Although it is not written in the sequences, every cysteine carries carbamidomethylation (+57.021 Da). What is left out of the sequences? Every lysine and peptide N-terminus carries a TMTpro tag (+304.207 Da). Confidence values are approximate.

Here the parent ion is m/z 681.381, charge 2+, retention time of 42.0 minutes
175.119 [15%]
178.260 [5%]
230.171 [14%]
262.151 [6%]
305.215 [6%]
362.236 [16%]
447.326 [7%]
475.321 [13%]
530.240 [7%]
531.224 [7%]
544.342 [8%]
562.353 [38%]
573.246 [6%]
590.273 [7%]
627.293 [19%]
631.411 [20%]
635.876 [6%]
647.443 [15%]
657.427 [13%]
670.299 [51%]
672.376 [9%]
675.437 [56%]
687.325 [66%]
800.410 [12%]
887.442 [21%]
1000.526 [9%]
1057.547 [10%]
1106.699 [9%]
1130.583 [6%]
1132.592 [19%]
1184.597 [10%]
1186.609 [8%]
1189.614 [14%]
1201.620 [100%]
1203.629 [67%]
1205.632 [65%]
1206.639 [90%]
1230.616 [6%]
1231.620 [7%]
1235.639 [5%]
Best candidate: GLSLPPACSR - high
Modifications: only the fixed ones
Molecular formula: C52[13C]7H101N15[15N]2O17S
Bonds covered: 7 of 9
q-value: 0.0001
Species: Mus musculus
Peak annotations: 687.325 = y6 | 675.437 = b4 | 670.299 = y6-NH3 | 562.353 = b3 | 887.442 = y8 | 362.236 = b1 | 175.119 = y1 | 647.443 = a4 | 657.427 = b4-H2O | 475.321 = b2 | 800.410 = y7 | 1000.526 = y9 | 672.376 = parent-H2O^2 | 544.342 = b3-H2O | 590.273 = y5 | 447.326 = a2 | 305.215 = cleaved tag | 573.246 = y5-NH3 | 262.151 = y2

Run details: Species: Mus musculus. Sample details: material: heart. For digestion, trypsin was used. Spectra were acquired by HCD fragmentation; the instrument was Orbitrap Fusion Lumos.